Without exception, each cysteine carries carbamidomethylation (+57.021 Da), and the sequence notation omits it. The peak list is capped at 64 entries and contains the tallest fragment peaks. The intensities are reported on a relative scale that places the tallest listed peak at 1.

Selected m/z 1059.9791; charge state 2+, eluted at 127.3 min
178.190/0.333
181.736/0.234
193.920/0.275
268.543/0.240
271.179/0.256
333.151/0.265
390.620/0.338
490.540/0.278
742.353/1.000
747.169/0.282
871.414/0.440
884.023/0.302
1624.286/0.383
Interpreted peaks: {"742.353": "y(6)", "871.414": "y(7)-H2O", "333.151": "y(2)"}
Shortlist: {"GSAMQDLAEVNNFPPQSWQ": "60%", "other": "40%"}
Measured neutral mass: 2117.944 Da

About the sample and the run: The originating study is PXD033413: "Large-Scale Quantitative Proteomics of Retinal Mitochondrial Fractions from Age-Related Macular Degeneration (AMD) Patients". Sample source (organism): Homo sapiens. Experimental condition: material: retinal pigment epithelium, organelle-enriched fraction; clinical group: early AMD (Minnesota Grading System stage 2). Protease used: trypsin. Analysis was carried out on Orbitrap Fusion Lumos.